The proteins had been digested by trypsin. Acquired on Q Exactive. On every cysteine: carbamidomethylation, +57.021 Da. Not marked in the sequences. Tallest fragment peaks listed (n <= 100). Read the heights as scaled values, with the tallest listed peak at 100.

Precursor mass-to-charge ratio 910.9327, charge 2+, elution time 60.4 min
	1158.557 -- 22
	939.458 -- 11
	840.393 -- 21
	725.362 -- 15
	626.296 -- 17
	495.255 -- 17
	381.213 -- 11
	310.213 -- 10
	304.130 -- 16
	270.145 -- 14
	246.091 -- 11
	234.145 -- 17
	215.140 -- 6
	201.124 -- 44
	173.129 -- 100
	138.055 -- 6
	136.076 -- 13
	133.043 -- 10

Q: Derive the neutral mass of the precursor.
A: Subtract 1.00728 from the m/z and multiply the result by 2: 1819.851 Da.

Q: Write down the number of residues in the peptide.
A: 16 residues.

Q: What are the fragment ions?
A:
m/z 234.145: y2
m/z 381.213: y3
m/z 495.255: y4
m/z 626.296: y5
m/z 725.362: y6
m/z 840.393: y7
m/z 939.458: y8
m/z 201.124: b2
m/z 270.145: b3-H2O
m/z 173.129: a2
m/z 246.091: int MN
m/z 133.043: immonium C(cam)

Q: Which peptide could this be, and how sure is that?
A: SISSFCTVVDVMNFSK (99%)

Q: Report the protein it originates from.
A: Fibromodulin (FMOD, A2Q126), residues 329 to 344.

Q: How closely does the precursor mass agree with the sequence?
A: Using the theoretical m/z of 910.9315, one obtains an error of +1.3 ppm.

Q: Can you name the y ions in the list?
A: y2, y3, y4, y5, y6, y7 and y8.